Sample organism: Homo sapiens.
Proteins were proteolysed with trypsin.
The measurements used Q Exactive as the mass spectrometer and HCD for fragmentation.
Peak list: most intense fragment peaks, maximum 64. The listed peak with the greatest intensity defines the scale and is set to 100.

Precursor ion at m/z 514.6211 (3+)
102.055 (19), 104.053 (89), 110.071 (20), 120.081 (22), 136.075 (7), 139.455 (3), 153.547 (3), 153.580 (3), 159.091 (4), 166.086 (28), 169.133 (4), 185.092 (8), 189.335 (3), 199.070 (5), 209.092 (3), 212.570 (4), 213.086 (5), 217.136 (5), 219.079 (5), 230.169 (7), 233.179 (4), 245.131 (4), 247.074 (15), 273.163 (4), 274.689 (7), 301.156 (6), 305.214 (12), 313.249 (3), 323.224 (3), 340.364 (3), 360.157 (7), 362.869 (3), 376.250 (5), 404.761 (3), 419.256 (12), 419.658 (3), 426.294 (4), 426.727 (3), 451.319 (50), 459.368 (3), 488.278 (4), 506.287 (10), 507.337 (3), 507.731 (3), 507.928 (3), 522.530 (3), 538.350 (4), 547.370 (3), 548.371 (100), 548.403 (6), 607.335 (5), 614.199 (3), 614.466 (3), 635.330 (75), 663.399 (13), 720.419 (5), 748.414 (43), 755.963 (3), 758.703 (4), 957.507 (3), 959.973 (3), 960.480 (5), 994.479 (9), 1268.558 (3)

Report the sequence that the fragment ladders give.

For precursor m/z 514.6211 and charge 3+: neutral mass 1540.841 Da.

Start at 19.018 (water plus a proton) and follow the y series from the C-terminus:
y1 451.319: +432.301 = K(+304.21)
y2 548.371: +97.052 = P
y3 663.399: +115.028 = D
Subtract the last y ion from the whole peptide (MH+): 878.45 = residues not identified by this step

b ions: N-terminus first, starting mass one proton (1.007):
b1 419.256: +418.249 = N with the terminal +304.21
b2 506.287: +87.031 = S
b3 635.330: +129.043 = E
b4 748.414: +113.084 = L/I
b6 994.479: +246.065 = maybe D + M; order not shown
Step from the last b ion to MH+ less water: 529.36 = maybe K(+304.21) + P; order not shown

Across the two ladders, b 748.414 to the complement of y 663.399: 131.04 = M

Record: peptide [TMTpro]-NSELMDPK[TMTpro], matched; mass 1540.842 Da, calculated. The mass differences alone cannot distinguish L from I.

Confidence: 99%
Annotated peaks: imm E 102.06 | imm M 104.05 | internal DP-CO 185.09 | internal DP 213.09 | internal LM-CO 217.14 | internal MD-CO 219.08 | internal LM 245.13 | internal MD 247.07 | y2²⁺ 274.69 | tag ion 305.21 | internal LMD 360.16 | b1 419.26 | y1 451.32 | b2-H2O 488.28 | b2 506.29 | y2 548.37 | a3 607.34 | b3 635.33 | y3 663.40 | a4 720.42 | b4 748.41 | b6 994.48